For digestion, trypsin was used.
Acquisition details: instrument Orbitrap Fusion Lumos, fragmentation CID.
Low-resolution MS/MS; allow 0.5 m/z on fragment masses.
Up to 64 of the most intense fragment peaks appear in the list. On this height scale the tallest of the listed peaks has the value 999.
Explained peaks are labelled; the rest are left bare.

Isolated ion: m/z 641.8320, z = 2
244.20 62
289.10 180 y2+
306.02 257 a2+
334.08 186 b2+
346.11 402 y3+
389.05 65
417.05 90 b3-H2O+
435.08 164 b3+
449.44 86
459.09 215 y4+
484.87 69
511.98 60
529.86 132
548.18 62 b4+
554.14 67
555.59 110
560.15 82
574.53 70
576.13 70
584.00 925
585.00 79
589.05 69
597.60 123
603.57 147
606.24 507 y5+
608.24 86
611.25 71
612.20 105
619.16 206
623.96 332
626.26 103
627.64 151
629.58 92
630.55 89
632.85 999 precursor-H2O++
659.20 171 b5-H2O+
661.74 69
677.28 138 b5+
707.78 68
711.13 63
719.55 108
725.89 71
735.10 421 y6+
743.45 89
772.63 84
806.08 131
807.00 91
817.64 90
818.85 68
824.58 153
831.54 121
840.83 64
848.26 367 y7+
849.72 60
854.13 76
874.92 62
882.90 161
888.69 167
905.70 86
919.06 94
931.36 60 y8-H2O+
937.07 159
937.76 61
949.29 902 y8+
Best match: WFTLEFIGNR
P(correct): 99%
Molecular formula: C62H87N15O15 | Calculated mass: 1281.6506 Da | Matched intensity: 48% | Bonds covered: 7 of 9